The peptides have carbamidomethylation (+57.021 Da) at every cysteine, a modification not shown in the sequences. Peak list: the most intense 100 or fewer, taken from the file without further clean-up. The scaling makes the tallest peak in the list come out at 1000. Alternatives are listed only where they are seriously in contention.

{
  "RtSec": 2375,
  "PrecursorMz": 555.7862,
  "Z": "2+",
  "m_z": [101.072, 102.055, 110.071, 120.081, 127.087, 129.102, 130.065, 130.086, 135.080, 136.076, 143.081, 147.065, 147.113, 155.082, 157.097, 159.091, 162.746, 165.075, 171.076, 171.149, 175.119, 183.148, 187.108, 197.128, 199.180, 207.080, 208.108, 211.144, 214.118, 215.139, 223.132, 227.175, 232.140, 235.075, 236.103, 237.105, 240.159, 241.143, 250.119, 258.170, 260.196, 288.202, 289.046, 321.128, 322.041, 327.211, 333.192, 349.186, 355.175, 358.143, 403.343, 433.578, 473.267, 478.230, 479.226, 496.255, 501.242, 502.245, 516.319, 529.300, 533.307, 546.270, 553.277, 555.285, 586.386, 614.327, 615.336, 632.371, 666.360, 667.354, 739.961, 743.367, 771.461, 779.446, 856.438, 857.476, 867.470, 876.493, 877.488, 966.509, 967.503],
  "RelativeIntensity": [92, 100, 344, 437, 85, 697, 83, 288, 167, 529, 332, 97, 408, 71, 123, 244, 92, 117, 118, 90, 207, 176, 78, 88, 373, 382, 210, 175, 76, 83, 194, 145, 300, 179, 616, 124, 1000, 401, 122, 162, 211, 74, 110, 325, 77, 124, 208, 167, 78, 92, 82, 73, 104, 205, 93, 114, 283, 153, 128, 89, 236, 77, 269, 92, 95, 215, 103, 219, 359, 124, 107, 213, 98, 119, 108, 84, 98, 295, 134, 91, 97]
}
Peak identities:
m/z 147.113: y1
m/z 333.192: y2
m/z 496.255: y3
m/z 553.277: y4
m/z 666.360: y5
m/z 779.446: y6
m/z 876.493: y7
m/z 235.075: b2
m/z 129.102: y1-H2O
m/z 130.086: y1-NH3
m/z 479.226: y3-NH3
m/z 473.267: y8-H2O²⁺
m/z 171.076: b2-CH4SO
m/z 207.080: a2
m/z 136.076: imm(Y)
m/z 159.091: imm(W)
Call: M[Oxidation]SPILGYWK - 99%
PTMs: oxidation on M1
Molecular formula: C53H79N11O13S
Bond coverage: 7 of 8
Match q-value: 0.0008
Protein: Glutathione S-transferase class-mu 26 kDa isozyme (P08515)
Residues: 1-9
Precursor neutral mass: 1109.558 Da
Order taken from the database: M1-S2

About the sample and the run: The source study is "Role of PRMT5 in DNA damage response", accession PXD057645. The sample material stems from Homo sapiens. Enzymatic digestion was performed using trypsin. Fragmentation by HCD; spectra measured on Orbitrap Exploris 240.